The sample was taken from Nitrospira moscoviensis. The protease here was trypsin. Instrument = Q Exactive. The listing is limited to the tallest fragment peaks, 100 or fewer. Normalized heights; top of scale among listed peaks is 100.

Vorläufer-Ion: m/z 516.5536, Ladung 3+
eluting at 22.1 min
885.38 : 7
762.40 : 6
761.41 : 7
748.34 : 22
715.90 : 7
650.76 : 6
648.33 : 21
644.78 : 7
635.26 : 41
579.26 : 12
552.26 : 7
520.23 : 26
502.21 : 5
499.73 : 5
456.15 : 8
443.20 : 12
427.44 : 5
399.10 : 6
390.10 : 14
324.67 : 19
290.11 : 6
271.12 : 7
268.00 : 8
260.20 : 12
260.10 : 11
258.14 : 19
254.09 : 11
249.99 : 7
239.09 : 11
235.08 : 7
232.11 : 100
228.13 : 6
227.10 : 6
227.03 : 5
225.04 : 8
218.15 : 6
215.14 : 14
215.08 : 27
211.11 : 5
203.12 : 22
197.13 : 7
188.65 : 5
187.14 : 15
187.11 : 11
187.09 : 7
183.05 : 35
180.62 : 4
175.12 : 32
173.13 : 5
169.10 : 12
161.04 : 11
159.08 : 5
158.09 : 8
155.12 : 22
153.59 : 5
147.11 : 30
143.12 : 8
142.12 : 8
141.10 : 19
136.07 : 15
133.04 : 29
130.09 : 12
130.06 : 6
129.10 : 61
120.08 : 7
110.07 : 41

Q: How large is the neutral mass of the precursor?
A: 1546.639 Da, found by subtracting 1.00728 from the m/z and multiplying the difference by 3.

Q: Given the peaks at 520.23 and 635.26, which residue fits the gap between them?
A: Observed difference: 115.03. Matching residue: aspartate (D). Residue mass: 115.03.

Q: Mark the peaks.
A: 110.07 (H immonium) | 133.04 (a1) | 158.09 (y1-NH3) | 175.12 (y1) | 232.11 (a2) | 260.10 (b2) | 290.11 (int(MGT)) | 443.20 (y7^2) | 520.23 (y4) | 579.26 (y10^2) | 635.26 (y5) | 644.78 (y11^2) | 748.34 (y6) | 885.38 (y7)

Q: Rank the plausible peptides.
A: C[Carbamidomethyl]VMGTNHIDNC[Carbamidomethyl]AR (0.99)

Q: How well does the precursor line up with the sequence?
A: Calculation gives m/z 516.5552, hence an error of -3.2 ppm.

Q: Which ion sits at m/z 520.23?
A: Peak at m/z 520.23, assigned y4: the last 4 residues (NCAR), charge 1+.

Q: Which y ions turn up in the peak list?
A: y1, y4, y5, y6, y7, y10 and y11.